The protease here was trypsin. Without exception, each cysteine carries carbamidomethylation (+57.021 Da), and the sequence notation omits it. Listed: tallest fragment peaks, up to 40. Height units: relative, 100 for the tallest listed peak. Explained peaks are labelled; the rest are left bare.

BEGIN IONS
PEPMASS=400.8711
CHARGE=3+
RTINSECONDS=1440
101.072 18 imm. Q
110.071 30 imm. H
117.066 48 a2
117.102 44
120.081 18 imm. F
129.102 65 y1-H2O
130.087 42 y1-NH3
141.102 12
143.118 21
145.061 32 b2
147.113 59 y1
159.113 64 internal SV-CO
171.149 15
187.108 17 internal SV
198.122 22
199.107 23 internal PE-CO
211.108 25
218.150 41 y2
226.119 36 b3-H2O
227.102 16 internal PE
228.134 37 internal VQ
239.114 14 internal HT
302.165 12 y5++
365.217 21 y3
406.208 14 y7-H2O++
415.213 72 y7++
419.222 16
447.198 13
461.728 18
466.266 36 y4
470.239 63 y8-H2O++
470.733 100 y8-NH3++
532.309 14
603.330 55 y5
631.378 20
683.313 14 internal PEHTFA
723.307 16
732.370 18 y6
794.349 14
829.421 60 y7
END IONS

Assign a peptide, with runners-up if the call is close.
GSVQPEHTFAK, almost certain, 99%

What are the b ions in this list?
b2.

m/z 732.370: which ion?
m/z 732.370 represents y6, namely the last 6 residues (EHTFAK), charge 1+.